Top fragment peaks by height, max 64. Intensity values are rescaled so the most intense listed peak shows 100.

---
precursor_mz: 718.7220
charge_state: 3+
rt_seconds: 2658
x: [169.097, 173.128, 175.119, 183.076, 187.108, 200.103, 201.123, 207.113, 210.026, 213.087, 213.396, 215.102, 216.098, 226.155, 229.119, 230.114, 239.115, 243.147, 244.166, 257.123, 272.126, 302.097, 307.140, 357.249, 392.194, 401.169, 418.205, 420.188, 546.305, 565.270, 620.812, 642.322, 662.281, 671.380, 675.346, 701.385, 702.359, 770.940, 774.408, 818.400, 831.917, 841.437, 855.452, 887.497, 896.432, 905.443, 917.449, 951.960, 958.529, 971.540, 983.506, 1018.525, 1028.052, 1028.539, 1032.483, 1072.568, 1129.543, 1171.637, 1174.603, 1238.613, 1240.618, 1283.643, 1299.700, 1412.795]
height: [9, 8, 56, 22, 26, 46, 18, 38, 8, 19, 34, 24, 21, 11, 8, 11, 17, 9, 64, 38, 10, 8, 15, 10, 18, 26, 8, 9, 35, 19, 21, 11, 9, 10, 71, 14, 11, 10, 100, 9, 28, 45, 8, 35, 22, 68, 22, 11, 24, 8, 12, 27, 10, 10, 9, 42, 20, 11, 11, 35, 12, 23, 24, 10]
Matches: {"VDGEVNKLQVNALVEKNER": "99%"}
Modifications: none
Elemental formula: C91H156N28O32
Monoisotopic mass: 2153.1440 Da
Mass error: +0.1 ppm
Cleavages seen: 16 of 18
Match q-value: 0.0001
Fragment annotation: 175.119 y1 | 187.108 a2 | 215.102 b2 | 272.126 b3 | 302.097 internal-DGE | 401.169 b4 | 418.205 y3 | 546.305 y4 | 675.346 y5 | 770.940 y13^2 | 774.408 y6 | 855.452 b8 | 887.497 y7 | 958.529 y8 | 983.506 b9 | 1028.052 y18^2 | 1072.568 y9 | 1171.637 y10 | 1299.700 y11 | 1412.795 y12

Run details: Sample organism: Dreissena polymorpha. Enzymatic digestion was performed using trypsin. Data acquired on Q Exactive HF.